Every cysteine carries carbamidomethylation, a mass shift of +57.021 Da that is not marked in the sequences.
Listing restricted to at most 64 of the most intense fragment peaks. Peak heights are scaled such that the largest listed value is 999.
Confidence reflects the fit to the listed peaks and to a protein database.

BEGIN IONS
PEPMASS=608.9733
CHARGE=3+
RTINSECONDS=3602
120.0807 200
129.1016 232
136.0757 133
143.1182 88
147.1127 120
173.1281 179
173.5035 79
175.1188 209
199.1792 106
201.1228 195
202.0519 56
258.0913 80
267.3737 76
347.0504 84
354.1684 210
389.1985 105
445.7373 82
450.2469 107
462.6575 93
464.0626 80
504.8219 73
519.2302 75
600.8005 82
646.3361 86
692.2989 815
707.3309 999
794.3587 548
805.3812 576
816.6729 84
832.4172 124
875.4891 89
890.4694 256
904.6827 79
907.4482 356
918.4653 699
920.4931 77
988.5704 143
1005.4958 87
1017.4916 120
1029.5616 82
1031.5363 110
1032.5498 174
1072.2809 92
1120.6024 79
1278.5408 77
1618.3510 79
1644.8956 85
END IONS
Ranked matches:
* FTRGDDILLSPCFQR, 99%
Precursor mass error: -0.4 ppm
Matched intensity: 64%
Bond coverage: 7 of 14
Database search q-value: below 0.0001
Source protein: L-gulonolactone oxidase (Gulo, P58710)
Residues the ladder does not order: F1-D6, P11-C12, F13-Q14
What each peak is:
* 120.0807 = F immonium
* 173.1281 = int(LS-CO)
* 175.1188 = y1
* 201.1228 = int(LS)
* 258.0913 = int(PC)
* 354.1684 = y5(2+)
* 450.2469 = y3
* 692.2989 = b6
* 707.3309 = y5
* 794.3587 = y6
* 805.3812 = b7
* 890.4694 = a8
* 907.4482 = y7
* 918.4653 = b8
* 1031.5363 = b9

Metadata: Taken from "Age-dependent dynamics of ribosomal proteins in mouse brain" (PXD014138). The material is from Mus musculus. The sample: strain: CD-1 IGS. Protein cleavage by trypsin. Measurements were performed with Orbitrap Fusion as the instrument.